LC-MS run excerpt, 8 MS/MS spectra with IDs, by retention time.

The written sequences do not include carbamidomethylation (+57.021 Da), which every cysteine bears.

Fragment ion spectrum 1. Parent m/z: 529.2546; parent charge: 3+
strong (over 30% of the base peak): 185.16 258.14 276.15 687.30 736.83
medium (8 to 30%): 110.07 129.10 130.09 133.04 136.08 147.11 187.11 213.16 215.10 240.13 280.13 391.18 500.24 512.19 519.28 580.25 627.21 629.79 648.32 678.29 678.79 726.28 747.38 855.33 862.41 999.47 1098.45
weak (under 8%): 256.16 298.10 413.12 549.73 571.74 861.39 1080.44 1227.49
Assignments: 147.11 y1 +K, 276.15 y2 +E, 391.18 y3 +D, 519.28 y4 +K, 648.32 y5 +E, 747.38 y6 +V, 862.41 y7 +D, 999.47 y8 +H, 500.24 y8++, 580.25 y9++ +C, 629.79 y10++ +V, 687.30 y11++ +D, 736.83 y12++ +V, 213.16 b2 +IV, 129.10 y1-H2O, 130.09 y1-NH3, 258.14 y2-H2O, 571.74 y9-NH3++, 678.29 y11-H2O++, 678.79 y11-NH3++, 185.16 a2, 187.11 int VD-CO, 215.10 int VD, 298.10 int CH, 413.12 int CHD, 512.19 int DVCH, 110.07 H immonium, 133.04 C(cam) immonium
Candidates, best first:
  IVDVCHDVEKDEK, very high, 99%
Molecular formula: C66H108N18O25S
Observed mass: 1584.742 Da
Order not shown by the fragments: none

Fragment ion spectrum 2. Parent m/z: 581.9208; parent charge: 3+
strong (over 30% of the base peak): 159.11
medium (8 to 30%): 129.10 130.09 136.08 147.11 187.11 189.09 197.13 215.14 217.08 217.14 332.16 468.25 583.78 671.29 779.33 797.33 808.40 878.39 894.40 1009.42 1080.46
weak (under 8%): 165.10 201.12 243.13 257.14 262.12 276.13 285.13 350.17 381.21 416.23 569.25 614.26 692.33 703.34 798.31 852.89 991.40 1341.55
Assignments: 147.11 y1 +K, 381.21 y3 +SF, 692.33 y6 +SHS, 894.40 y8 +SD, 1009.42 y9 +D, 1080.46 y10 +A, 614.26 y11++ +F, 1341.55 y13 +GG, 671.29 y13++, 779.33 y15++ +SE, 187.11 b2 +SV, 129.10 y1-H2O, 130.09 y1-NH3, 991.40 y9-H2O, 159.11 a2, 189.09 int SE-CO, 217.08 int SE, 262.12 int GGF, 276.13 int GFA
Candidates, best first:
  SVSEGGFADSDSHSSFK, very high, 99%
Molecular formula: C73H106N20O30
Observed mass: 1742.741 Da
Order not shown by the fragments: S1-V2, S3-E4, S10-D11, S12-S14, S15-F16

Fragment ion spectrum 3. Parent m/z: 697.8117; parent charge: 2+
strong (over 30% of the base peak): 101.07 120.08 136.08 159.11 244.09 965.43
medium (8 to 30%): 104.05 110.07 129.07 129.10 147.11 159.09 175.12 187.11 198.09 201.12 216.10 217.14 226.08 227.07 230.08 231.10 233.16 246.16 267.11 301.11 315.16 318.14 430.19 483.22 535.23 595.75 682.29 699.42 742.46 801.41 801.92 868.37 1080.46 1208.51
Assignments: 175.12 y1 +R, 246.16 y2 +A, 535.23 y4 +CE, 682.29 y5 +F, 868.37 y6 +W, 965.43 y7 +P, 483.22 y7++, 1080.46 y8 +D, 1208.51 y9 +Q, 187.11 b2 +SV, 315.16 b3 +Q, 430.19 b4 +D, 595.75 y9-H2O++, 159.11 a2, 216.10 int QD-CO, 244.09 int QD, 101.07 Q immonium, 120.08 F immonium, 159.09 W immonium
Candidates, best first:
  SVQDPWFCEAR, very high, 99%
Molecular formula: C61H87N17O19S
Observed mass: 1393.609 Da
Order not shown by the fragments: S1-V2, C8-E9

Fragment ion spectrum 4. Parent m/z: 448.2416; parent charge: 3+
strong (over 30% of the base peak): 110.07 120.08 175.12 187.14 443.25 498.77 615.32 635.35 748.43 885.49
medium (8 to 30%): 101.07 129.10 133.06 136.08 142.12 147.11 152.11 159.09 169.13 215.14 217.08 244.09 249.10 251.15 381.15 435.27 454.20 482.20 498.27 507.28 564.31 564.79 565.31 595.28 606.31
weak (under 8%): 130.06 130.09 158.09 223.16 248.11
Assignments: 175.12 y1 +R, 435.27 y3 +FL, 564.31 y4 +E, 635.35 y5 +A, 748.43 y6 +L, 885.49 y7 +H, 443.25 y7++, 507.28 y8++ +Q, 564.79 y9++ +D, 615.32 y10++ +T, 215.14 b2 +LT, 595.28 b5 +DQH, 158.09 y1-NH3, 498.27 y8-H2O++, 498.77 y8-NH3++, 606.31 y10-H2O++, 187.14 a2, 217.08 int TD, 223.16 int HL-CO, 244.09 int DQ, 251.15 int HL, 381.15 int DQH, 482.20 int TDQH, 101.07 Q immonium, 110.07 H immonium, 120.08 F immonium
Candidates, best first:
  LTDQHLAEFLR, very high, 99%
Molecular formula: C60H95N17O18
Observed mass: 1341.703 Da
Order not shown by the fragments: F9-L10

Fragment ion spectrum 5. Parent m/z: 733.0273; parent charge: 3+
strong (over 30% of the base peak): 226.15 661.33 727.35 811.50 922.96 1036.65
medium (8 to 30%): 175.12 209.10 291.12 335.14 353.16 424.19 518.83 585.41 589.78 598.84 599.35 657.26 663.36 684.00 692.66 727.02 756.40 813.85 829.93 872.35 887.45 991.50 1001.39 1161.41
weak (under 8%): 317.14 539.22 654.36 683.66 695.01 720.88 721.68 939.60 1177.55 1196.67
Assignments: 175.12 y1 +R, 585.41 y5, 811.50 y7 +PE, 939.60 y8 +K, 1036.65 y9 +P, 518.83 y9++, 1196.67 y10 +C, 598.84 y10++, 663.36 y11++ +E, 720.88 y12++ +D, 756.40 y13++ +A, 829.93 y14++ +F, 887.45 y15++ +D, 922.96 y16++ +A, 991.50 y17++ +H, 661.33 y17+++, 695.01 y18+++ +T, 353.16 b3 +NTH, 424.19 b4 +A, 539.22 b5 +D, 872.35 b8 +FAD, 1001.39 b9 +E, 1161.41 b10 +C, 654.36 y11-H2O++, 335.14 b3-H2O, 727.02 prec-H2O+++, 727.35 prec-NH3+++, 209.10 int HA, 226.15 int PK
Candidates, best first:
  NTHADFADECPKPELLAIR, very high, 99%
Molecular formula: C95H149N27O31S
Observed mass: 2196.060 Da
Order not shown by the fragments: P13-E14, L15-I18

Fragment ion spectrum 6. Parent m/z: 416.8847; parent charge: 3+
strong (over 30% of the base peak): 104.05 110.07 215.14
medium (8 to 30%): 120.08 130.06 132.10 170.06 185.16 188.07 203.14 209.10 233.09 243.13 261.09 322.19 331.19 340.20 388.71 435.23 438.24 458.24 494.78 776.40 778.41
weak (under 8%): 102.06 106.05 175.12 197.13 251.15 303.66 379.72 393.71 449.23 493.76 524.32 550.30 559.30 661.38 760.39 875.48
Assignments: 132.10 y1 +L, 203.14 y2 +A, 340.20 y3 +H, 524.32 y5 +AL, 661.38 y6 +H, 331.19 y6++, 776.40 y7 +D, 388.71 y7++, 875.48 y8 +V, 438.24 y8++, 494.78 y9++ +I, 559.30 y10++ +E, 261.09 b2 +ME, 322.19 y3-H2O, 550.30 y10-H2O++, 233.09 a2, 209.10 int HA, 215.14 int EI-CO, 243.13 int EI, 251.15 int LH, 102.06 E immonium, 104.05 M immonium, 110.07 H immonium
Candidates, best first:
  MEIVDHALHAL, very high, 99%
Molecular formula: C55H89N15O16S
Observed mass: 1247.632 Da
Order not shown by the fragments: A7-L8

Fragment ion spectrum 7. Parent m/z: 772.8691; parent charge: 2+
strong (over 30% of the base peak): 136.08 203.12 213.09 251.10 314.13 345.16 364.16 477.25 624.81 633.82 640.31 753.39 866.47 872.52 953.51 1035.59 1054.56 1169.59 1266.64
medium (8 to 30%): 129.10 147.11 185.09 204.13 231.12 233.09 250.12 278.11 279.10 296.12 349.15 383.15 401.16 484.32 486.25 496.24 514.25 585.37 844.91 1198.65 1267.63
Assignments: 147.11 y1 +K, 204.13 y2 +G, 364.16 y3 +C, 477.25 y4 +L, 640.31 y5 +Y, 753.39 y6 +I, 866.47 y7 +I, 953.51 y8 +S, 1054.56 y9 +T, 1169.59 y10 +D, 1266.64 y11 +P, 633.82 y11++, 279.10 b2 +YD, 129.10 y1-H2O, 624.81 y11-H2O++, 251.10 a2, 185.09 int DP-CO, 213.09 int DP, 296.12 int PDT-H2O, 314.13 int PDT, 401.16 int PDTS, 514.25 int PDTSI, 136.08 Y immonium
Candidates, best first:
  YDPDTSIIYLCGK, very high, 99%
Molecular formula: C69H105N15O23S
Observed mass: 1543.724 Da
Order not shown by the fragments: Y1-D2

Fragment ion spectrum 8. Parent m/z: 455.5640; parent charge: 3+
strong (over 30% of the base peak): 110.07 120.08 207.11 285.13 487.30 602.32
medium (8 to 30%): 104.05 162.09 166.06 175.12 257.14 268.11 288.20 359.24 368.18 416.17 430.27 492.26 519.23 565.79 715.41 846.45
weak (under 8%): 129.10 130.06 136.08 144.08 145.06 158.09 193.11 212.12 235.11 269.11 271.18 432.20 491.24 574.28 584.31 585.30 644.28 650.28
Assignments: 175.12 y1 +R, 288.20 y2 +L, 359.24 y3 +A, 430.27 y4 +A, 487.30 y5 +G, 602.32 y6 +N[+0.9840], 715.41 y7 +L, 846.45 y8 +M, 492.26 y9++ +H, 565.79 y10++ +F, 235.11 b2 +SF, 519.23 b4 +FH, 650.28 b5 +M, 158.09 y1-NH3, 271.18 y2-NH3, 585.30 y6-NH3, 207.11 a2, 491.24 a4, 257.14 int FH-CO, 269.11 int HM, 285.13 int FH, 416.17 int FHM, 432.20 int FFH, 104.05 M immonium, 110.07 H immonium, 120.08 F immonium
Candidates, best first:
  SFFHMLN[+0.9840]GAALR, very high, 99%
Molecular formula: C62H93N17O16S
Observed mass: 1363.670 Da
Order not shown by the fragments: S1-F2

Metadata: This one is from Homo sapiens. Sample conditions: strain: K562; treatment: none (nuclear proteome); extract: nuclear extract, FASP digest; method: label-free, SAX fractionation; fraction: SAX pH 6. The technique used to fragment the peptides was HCD.